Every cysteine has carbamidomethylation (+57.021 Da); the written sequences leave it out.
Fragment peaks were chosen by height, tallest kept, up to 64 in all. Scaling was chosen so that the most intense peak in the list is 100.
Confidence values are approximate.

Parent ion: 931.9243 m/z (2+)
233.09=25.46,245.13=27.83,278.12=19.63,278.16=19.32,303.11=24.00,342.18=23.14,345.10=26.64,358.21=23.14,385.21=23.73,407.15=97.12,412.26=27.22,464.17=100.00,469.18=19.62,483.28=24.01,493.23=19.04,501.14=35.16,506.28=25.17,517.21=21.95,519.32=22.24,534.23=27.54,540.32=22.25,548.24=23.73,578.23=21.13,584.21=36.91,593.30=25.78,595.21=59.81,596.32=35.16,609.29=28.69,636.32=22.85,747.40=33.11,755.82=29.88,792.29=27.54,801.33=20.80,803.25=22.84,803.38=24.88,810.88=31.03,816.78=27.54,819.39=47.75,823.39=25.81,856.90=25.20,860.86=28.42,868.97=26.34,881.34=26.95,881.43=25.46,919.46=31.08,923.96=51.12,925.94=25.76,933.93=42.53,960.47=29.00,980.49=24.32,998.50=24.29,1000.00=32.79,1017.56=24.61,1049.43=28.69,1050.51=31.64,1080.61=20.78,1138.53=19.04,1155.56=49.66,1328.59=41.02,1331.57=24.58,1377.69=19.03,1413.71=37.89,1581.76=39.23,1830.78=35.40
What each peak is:
| m/z | ion |
|---|---|
| 278.16 | y2 |
| 1155.56 | y9 |
| 278.12 | b2 |
| 407.15 | b3 |
| 464.17 | b4 |
| 595.21 | b5 |
| 1138.53 | y9-NH3 |
What it could be:
1. NYEGMIDNYK[Carbamyl]SQVMK	less likely
2. NYEGMIDNYKSQVMK[Carbamyl]	less likely
Precursor neutral mass: 1861.834 Da

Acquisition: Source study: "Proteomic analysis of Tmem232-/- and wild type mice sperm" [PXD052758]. In terms of species, the sample is from Mus musculus. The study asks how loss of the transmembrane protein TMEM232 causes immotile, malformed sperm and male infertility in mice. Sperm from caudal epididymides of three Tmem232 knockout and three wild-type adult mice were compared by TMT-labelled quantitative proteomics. The sample: material: sperm from caudal epididymis; time: 8 weeks old; multiplexed genotypes: Tmem232 knockout and wild type. enzyme=trypsin. The instrument used was timsTOF Pro. Charge deconvolution was applied to those fragments whose charge was readable.